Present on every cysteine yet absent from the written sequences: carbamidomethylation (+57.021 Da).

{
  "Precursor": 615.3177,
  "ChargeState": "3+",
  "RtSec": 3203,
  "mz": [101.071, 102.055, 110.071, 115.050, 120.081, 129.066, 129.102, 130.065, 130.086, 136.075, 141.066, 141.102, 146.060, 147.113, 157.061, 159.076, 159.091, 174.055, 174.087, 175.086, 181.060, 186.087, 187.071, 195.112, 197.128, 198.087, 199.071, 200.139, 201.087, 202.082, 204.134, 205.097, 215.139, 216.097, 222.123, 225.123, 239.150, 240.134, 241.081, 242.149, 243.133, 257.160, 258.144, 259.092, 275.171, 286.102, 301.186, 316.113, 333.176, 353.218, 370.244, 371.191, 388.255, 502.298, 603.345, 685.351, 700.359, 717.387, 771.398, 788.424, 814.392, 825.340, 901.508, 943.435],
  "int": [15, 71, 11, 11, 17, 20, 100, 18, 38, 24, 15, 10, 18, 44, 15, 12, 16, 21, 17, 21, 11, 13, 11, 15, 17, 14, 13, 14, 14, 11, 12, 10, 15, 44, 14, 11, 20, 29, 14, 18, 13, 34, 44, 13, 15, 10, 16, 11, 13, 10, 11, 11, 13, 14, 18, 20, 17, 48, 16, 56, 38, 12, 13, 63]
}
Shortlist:
- KQLEDAEELANTNLQK (0.99)
Monoisotopic mass: 1842.9323 Da | Cleavages seen: 12 of 15 | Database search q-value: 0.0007 | Neutral mass: 1842.931 Da | Order not shown by the fragments: K1-Q2, E4-A6
Peak annotations: immonium Q (101.071) | immonium E (102.055) | b2-H2O^2 (120.081) | y1-H2O (129.102) | y1-NH3 (130.086) | y1 (147.113) | internal DA-CO (159.076) | internal AN (186.087) | internal DA (187.071) | internal NT-H2O (198.087) | internal AE (201.087) | internal LE-CO (215.139) | internal NT (216.097) | internal LE-H2O (225.123) | b2-H2O (239.150) | b2-NH3 (240.134) | internal EE-H2O (241.081) | internal QL (242.149) | internal LE (243.133) | b2 (257.160) | y2-NH3 (258.144) | internal EE (259.092) | y2 (275.171) | internal EDA (316.113) | b3-NH3 (353.218) | b3 (370.244) | internal QLE (371.191) | y3 (388.255) | y4 (502.298) | y5 (603.345) | b6 (685.351) | y6-NH3 (700.359) | y6 (717.387) | y7-NH3 (771.398) | y7 (788.424) | b7 (814.392) | y8 (901.508) | b8 (943.435)

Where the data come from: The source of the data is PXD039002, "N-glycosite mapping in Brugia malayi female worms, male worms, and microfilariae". The sample comes from Brugia malayi. Experimental condition: material: microfilariae; time: microfilariae; treatment: PNGase F deglycosylation in 18O water; extract: total tryptic peptides (no enrichment). The peptides result from digestion with trypsin. MS2 spectra: HCD, acquired on Q Exactive.